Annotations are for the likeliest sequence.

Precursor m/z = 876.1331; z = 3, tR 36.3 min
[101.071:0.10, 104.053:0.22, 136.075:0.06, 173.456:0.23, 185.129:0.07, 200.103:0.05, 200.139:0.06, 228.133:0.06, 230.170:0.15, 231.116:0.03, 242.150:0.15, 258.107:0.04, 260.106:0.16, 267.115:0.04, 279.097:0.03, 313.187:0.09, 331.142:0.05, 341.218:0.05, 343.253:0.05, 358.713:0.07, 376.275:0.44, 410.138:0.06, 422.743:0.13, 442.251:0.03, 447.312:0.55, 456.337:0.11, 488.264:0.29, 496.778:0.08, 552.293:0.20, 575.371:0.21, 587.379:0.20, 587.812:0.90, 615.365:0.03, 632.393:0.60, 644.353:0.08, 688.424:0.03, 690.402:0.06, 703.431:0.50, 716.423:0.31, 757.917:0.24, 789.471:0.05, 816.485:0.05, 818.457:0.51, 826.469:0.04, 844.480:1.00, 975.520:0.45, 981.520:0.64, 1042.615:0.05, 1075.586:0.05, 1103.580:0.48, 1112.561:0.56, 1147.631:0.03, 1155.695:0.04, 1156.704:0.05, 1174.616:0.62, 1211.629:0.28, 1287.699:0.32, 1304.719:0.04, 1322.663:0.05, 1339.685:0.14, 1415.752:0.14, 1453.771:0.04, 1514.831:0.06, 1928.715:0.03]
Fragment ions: 376.275 [y(1)] | 447.312 [y(2)] | 575.371 [y(3)] | 632.393 [y(4)] | 703.431 [y(5)] | 818.457 [y(6)] | 981.520 [y(7)] | 1112.561 [y(8)] | 1211.629 [y(9)] | 1339.685 [y(10)] | 343.253 [b(1)] | 456.337 [b(2)] | 587.379 [b(3)] | 716.423 [b(4)] | 844.480 [b(5)] | 975.520 [b(6)] | 1103.580 [b(7)] | 1174.616 [b(8)] | 1287.699 [b(9)] | 1415.752 [b(10)] | 1514.831 [b(11)] | 615.365 [y(4)-NH3] | 1322.663 [y(10)-NH3] | 826.469 [b(5)-H2O] | 688.424 [a(4)] | 816.485 [a(5)] | 1075.586 [a(7)] | 185.129 [int. AL] | 200.103 [int. QA] | 200.139 [int. QV-CO] | 228.133 [int. QV] | 231.116 [int. VM] | 242.150 [int. LQ] | 258.107 [int. EQ] | 260.106 [int. QM] | 279.097 [int. YD] | 313.187 [int. QAL] | 331.142 [int. MQA] | 341.218 [int. LQV] | 410.138 [int. MYD] | 101.071 [immonium Q] | 104.053 [immonium M] | 136.075 [immonium Y] | 230.170 [cleaved tag]
Suggested sequence: [+229.1629]-LLMEQMQALQVMYDAGQAK[+229.1629]
Match probability: 0.99
Next best: nothing close
Modifications: a TMT 6/10/11-plex tag on the N-terminus and a TMT 6/10/11-plex tag on K19 | Elemental formula: C109[13C]8H194N26[15N]2O33S3 | Monoisotopic mass: 2625.3734 Da | Explained intensity: 79% | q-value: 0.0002 | Protein match: Coiled-coil domain-containing protein 136 (CCDC136, Q96JN2) | Species: Homo sapiens | Order not shown by the fragments: none

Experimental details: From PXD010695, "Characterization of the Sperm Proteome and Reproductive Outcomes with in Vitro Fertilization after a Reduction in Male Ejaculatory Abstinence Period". In terms of species, the sample is from Homo sapiens. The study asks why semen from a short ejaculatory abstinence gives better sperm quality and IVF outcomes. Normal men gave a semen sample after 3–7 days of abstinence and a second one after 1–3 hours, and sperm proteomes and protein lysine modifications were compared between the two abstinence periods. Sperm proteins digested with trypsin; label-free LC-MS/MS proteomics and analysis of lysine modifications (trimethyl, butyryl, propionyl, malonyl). Conditions of this sample: material: sperm from semen; clinical group: normal. enzyme=trypsin. Note that the data were acquired on Orbitrap Fusion with HCD fragmentation.